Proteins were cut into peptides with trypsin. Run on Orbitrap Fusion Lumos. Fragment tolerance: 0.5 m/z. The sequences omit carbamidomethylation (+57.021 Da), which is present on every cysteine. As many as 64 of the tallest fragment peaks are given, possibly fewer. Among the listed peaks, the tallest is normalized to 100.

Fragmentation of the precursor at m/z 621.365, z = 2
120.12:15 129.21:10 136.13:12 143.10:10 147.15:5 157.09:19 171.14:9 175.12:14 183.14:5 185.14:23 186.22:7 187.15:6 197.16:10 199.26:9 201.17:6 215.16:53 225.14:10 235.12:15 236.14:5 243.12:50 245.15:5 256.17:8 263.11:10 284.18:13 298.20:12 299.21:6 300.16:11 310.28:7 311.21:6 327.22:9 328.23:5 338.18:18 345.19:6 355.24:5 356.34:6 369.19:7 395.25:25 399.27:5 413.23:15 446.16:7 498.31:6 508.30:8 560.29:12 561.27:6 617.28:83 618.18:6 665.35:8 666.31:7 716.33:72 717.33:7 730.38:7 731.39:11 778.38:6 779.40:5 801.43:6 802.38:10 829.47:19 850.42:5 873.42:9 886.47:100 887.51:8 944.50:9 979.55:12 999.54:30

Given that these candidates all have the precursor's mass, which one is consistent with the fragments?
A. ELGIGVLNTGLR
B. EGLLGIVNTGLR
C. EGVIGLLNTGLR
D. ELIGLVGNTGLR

Choice D (ELIGLVGNTGLR). Matched fragment ions of the b and y series: 9 for A, 8 for B, 6 for C and 12 for D.

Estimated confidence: near certain, 99%
Matched peaks: 157.09 y1-H2O; 175.12 y1; 215.16 a2; 225.14 b2-H2O; 243.12 b2; 300.16 y6-H2O++; 327.22 y3-H2O; 338.18 b3-H2O; 345.19 y3; 356.34 b3; 395.25 b4-H2O; 413.23 b4; 446.16 y4; 498.31 a5; 508.30 b5-H2O; 560.29 y5; 617.28 y6; 618.18 y6 13C; 716.33 y7; 717.33 y7 13C; 778.38 b8-H2O; 829.47 y8; 886.47 y9; 887.51 y9 13C; 999.54 y10